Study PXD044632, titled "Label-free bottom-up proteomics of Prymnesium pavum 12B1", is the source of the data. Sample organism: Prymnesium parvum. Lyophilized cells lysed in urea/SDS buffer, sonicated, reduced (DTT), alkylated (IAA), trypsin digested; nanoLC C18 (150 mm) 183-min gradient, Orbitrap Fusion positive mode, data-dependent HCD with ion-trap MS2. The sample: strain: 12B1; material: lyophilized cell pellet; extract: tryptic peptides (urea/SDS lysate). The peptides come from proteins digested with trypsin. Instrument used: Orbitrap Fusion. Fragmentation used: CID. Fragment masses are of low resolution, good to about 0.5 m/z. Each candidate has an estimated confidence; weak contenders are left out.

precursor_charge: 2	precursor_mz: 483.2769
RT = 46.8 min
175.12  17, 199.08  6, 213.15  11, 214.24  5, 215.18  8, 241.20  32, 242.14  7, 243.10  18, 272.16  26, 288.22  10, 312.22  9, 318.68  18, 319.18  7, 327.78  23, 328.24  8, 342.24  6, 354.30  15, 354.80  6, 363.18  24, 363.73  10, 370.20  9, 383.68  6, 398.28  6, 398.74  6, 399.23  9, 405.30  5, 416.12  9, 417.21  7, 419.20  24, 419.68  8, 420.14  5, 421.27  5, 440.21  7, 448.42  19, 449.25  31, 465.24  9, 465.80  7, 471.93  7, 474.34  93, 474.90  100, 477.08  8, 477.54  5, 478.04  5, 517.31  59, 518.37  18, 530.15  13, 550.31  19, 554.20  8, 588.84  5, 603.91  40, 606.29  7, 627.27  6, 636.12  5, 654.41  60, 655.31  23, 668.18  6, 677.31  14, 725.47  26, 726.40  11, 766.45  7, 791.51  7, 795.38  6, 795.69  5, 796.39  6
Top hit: (fo)-VIAHTQIR, 90%
Modifications: formylation on the N-terminus
Chemical formula: C42H72N14O12
Error: -6.4 ppm
Cleavages seen: 7 of 7
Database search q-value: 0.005
Species: Prymnesium parvum
Assignments:
p-H2O++: 474.34
y5: 654.41
y4: 517.31
b2: 241.20
b4: 449.25
y6: 725.47
y6++: 363.18
y5++: 327.78
y5 M+1: 655.31
b5: 550.31
y4 M+1: 518.37
y1: 175.12
y6 M+1: 726.40
a2: 213.15
y2: 288.22
b3: 312.22
y3-NH3: 399.23
y7++: 419.68
b7: 791.51
y3-H2O: 398.28